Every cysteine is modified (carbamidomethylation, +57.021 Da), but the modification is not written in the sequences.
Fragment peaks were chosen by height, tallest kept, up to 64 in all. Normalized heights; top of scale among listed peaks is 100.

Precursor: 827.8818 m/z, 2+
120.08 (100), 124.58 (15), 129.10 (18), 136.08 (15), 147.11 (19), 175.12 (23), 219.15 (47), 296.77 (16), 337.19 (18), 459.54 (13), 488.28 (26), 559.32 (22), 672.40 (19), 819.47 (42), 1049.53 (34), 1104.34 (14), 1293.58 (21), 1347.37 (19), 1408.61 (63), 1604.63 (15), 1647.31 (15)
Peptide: VFDDEDDFIAALER 99%
Mods: none
Elemental formula: C73H107N17O27
Mass error: -1.9 ppm
Intensity explained: 69%
Bonds covered: 8 of 13
Protein match: dihydroxy-acid dehydratase (ASPBRDRAFT_140576, A0A1L9UZG6)
Protein positions: 455-468
Taxon: Aspergillus brasiliensis
Precursor neutral mass: 1653.749 Da
Stretches of unproven order: V1-F2, D4-E5, A11-E13
Peak annotations: immonium F (120.08) | y1 (175.12) | a2 (219.15) | y4 (488.28) | y5 (559.32) | y6 (672.40) | y7 (819.47) | y9 (1049.53) | y11 (1293.58) | y12 (1408.61)

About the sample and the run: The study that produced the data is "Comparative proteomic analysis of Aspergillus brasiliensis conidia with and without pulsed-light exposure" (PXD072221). The sample originates from Aspergillus brasiliensis CBS 101740. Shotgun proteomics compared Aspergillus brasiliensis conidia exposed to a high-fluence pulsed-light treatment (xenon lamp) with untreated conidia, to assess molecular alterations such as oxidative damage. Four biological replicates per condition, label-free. Cleavage enzyme: trypsin. Acquisition was done on Q Exactive HF.